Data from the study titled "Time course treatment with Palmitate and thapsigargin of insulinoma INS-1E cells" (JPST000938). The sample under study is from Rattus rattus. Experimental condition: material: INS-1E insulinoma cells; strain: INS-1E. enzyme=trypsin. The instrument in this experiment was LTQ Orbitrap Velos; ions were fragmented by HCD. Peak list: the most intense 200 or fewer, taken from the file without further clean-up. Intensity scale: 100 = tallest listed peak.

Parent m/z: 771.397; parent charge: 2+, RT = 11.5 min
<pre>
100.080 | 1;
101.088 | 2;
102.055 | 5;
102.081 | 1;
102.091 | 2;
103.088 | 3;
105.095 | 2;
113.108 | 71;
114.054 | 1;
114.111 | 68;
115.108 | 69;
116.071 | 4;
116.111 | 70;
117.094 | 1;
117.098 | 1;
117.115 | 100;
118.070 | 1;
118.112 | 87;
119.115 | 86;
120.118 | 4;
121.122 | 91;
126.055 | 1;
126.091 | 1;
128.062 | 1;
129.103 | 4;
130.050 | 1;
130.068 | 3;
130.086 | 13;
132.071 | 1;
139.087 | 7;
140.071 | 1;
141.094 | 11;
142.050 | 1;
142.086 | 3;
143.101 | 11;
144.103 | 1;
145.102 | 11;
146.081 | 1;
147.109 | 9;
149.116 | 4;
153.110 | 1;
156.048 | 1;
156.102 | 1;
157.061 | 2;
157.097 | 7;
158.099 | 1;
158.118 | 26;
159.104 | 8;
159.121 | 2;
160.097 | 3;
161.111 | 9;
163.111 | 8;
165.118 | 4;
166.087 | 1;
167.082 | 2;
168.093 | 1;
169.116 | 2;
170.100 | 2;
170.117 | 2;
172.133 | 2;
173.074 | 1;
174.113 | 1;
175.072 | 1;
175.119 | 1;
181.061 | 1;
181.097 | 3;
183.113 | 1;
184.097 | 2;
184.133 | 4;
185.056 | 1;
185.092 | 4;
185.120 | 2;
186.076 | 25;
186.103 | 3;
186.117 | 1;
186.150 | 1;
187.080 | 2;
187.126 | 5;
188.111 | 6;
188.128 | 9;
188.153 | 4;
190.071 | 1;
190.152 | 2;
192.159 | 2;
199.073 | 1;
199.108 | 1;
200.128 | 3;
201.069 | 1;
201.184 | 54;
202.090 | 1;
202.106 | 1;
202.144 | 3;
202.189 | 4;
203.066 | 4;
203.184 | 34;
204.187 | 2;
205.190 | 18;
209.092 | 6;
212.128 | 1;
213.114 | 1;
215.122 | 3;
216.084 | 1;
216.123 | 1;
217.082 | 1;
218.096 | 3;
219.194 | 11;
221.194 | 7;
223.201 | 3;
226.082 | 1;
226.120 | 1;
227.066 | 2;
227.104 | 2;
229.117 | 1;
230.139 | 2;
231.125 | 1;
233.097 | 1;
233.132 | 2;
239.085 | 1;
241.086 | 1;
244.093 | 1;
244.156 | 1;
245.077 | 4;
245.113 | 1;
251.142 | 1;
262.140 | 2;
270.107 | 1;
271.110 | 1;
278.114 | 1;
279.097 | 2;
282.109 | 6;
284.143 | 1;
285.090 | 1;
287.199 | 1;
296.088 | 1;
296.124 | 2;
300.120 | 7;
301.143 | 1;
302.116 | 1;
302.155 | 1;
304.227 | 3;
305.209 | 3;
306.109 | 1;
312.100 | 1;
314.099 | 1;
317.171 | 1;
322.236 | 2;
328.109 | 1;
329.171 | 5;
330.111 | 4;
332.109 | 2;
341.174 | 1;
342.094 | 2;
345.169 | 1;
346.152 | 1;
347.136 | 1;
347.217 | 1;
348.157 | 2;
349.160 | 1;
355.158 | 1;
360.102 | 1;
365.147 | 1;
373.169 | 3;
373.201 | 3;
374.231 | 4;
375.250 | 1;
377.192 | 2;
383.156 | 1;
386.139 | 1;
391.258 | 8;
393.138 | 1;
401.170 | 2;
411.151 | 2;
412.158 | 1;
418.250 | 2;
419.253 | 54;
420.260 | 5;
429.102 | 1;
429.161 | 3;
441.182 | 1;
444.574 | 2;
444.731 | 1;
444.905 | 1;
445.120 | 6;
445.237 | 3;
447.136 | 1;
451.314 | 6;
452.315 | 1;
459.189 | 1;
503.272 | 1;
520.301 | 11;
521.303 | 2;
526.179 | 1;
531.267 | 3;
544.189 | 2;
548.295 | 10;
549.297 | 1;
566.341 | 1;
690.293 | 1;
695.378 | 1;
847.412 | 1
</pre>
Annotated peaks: 117.12 tag reporter; 121.12 tag reporter; 118.11 tag reporter; 119.12 tag reporter; 113.11 tag reporter; 116.11 tag reporter; 115.11 tag reporter; 114.11 tag reporter; 419.25 b(1); 520.30 a(2); 548.30 b(2); 391.26 a(1); 451.31 y(1); 420.26 b(1)+i; 102.06 imm. E; 120.12 tag reporter; 305.21 tag ion; 531.27 b(2)-NH3; 521.30 a(2)+i; 549.30 b(2)+i; 452.32 y(1)+i; 847.41 b(5); 566.34 y(2); 695.38 y(3)
Call: (+304.21)-NEPSDEDK(+304.21)
Confidence: probable
Close rivals: none close
Elemental formula: C50[13C]14H104N16[15N]2O25
Matched intensity: 57%
Protein: Heme-binding protein 2 (Hebp2, A6JPA3)
Residues the ladder does not order: P3-D5